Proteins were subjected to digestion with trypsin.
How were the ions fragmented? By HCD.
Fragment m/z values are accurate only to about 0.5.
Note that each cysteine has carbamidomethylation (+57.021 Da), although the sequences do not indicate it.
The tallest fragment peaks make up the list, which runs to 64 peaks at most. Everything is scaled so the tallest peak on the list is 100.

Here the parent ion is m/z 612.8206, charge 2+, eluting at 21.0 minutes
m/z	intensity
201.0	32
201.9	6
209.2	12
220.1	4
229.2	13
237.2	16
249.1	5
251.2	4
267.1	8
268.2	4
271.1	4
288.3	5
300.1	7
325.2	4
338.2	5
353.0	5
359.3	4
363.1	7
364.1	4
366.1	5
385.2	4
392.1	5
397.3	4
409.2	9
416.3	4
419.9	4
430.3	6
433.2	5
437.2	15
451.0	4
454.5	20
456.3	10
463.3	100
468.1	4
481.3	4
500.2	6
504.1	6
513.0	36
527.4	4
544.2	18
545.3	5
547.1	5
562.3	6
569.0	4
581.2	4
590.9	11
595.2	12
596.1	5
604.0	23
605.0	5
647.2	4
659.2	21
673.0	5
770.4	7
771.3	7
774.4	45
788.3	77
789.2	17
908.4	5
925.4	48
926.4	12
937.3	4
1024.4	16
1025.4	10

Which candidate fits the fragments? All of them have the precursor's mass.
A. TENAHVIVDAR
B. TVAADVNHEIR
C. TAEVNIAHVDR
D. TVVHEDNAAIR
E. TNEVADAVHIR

The peptide is TVVHEDNAAIR (D). Matched b and y ions per candidate: 3 for A, 6 for B, 2 for C, 15 for D and 4 for E.

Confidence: almost certain
Marked peaks:
y3: 359.3
y4: 430.3
y5: 544.2
y6: 659.2
y7: 788.3
y8: 925.4
y8(2+): 463.3
y9: 1024.4
y9(2+): 513.0
y10(2+): 562.3
b2: 201.0
b3: 300.1
b4: 437.2
b9: 937.3
y2-17: 271.1
y8-17: 908.4
a4: 409.2
parent-18(2+): 604.0
y5 M+1: 545.3
y7 M+1: 789.2
y8 M+1: 926.4
y9 M+1: 1025.4